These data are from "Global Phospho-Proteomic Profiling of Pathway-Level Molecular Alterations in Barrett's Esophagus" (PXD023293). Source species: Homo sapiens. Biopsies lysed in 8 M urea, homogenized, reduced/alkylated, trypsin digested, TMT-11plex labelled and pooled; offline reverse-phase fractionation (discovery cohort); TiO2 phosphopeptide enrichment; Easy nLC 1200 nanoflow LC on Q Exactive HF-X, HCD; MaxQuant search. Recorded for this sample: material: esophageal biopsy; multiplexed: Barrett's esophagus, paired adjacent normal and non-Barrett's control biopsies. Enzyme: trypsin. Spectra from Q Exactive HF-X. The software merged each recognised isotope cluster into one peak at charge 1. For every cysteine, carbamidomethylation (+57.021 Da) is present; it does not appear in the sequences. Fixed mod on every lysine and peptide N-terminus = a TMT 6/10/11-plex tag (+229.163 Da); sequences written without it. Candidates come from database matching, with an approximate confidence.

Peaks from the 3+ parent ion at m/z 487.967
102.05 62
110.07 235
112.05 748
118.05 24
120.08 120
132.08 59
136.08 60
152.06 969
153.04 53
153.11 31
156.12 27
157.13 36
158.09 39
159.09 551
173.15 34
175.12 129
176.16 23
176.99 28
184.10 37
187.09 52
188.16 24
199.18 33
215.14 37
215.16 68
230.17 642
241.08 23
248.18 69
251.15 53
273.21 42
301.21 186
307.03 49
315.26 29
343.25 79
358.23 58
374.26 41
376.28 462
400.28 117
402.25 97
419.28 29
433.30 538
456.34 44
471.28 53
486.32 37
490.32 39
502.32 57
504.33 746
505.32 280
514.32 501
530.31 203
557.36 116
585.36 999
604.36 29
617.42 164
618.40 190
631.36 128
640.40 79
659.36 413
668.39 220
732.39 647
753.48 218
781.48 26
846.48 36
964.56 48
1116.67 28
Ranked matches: {"AVNAM(ox)ILAGK": "99%"}
PTMs: oxidation on M5
Protein: BAR/IMD domain-containing adapter protein 2-like 1 (BAIAP2L1, Q9UHR4)
Precursor neutral mass: 1460.879 Da
Residues the ladder does not order: none
Explained peaks:
376.28 y1 +K
433.30 y2 +G
504.33 y3 +A
617.42 y4 +L
301.21 b1 +A
400.28 b2 +V
514.32 b3 +N
585.36 b4 +A
732.39 b5 +M(ox)
668.39 b5-CH4SO
781.48 b6-CH4SO
273.21 a1
486.32 a3
557.36 a4
230.17 cleaved tag